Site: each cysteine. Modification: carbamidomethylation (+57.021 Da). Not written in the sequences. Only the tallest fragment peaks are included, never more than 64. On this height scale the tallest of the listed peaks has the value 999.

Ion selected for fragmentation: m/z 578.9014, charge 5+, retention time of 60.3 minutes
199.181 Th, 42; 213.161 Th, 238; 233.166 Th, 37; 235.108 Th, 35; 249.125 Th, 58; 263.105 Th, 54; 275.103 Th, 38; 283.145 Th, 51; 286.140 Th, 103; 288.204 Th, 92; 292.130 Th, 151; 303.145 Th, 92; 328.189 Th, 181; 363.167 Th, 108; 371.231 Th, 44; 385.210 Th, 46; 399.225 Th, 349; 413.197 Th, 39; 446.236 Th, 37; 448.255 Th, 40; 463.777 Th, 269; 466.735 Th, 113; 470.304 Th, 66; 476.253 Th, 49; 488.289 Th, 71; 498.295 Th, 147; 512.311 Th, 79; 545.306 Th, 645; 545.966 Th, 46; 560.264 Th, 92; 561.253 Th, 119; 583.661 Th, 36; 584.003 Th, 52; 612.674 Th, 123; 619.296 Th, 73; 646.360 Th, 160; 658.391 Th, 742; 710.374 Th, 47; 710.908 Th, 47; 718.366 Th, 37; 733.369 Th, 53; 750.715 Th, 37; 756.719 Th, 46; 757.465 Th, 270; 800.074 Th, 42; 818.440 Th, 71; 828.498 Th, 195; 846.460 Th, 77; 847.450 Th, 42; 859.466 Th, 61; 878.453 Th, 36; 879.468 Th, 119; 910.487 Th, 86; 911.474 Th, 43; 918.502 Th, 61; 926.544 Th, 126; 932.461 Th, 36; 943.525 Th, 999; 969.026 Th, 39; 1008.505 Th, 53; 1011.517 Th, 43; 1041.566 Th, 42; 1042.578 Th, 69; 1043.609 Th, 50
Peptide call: YQAIFDN(deam)TTSLTDKHLDPIRENLGK
Confidence: 70%
Competing matches: YQAIFDNTTSLTDKHLDPIRENLGK via the M+1 peak [25%]
The 1 Da shift has two readings: isotope or deamidation.
Species: Homo sapiens | Neutral mass: 2889.471 Da
Fragment annotation for the first candidate: [(275.103, "b2-NH3"), (292.130, "b2"), (363.167, "b3"), (448.255, "a4"), (463.777, "y8^2"), (476.253, "b4"), (545.966, "y14^3"), (583.661, "y15^3"), (612.674, "y16^3"), (646.360, "y11^2"), (756.719, "y20^3"), (818.440, "y14^2"), (918.502, "y16^2"), (926.544, "y8"), (969.026, "y17^2"), (1041.566, "y9")]

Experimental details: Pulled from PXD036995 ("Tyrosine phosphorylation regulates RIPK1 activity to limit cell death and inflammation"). organism=Homo sapiens. Experimental condition: strain: HEK293T; material: cells; genotype: overexpression of Flag-tagged human RIPK1; treatment: anti-Flag pull-down of Flag-RIPK1; extract: anti-Flag immunoprecipitate, in-gel tryptic digest. Peptides were generated by digestion with trypsin. Instrument: Orbitrap Fusion; fragmentation: HCD.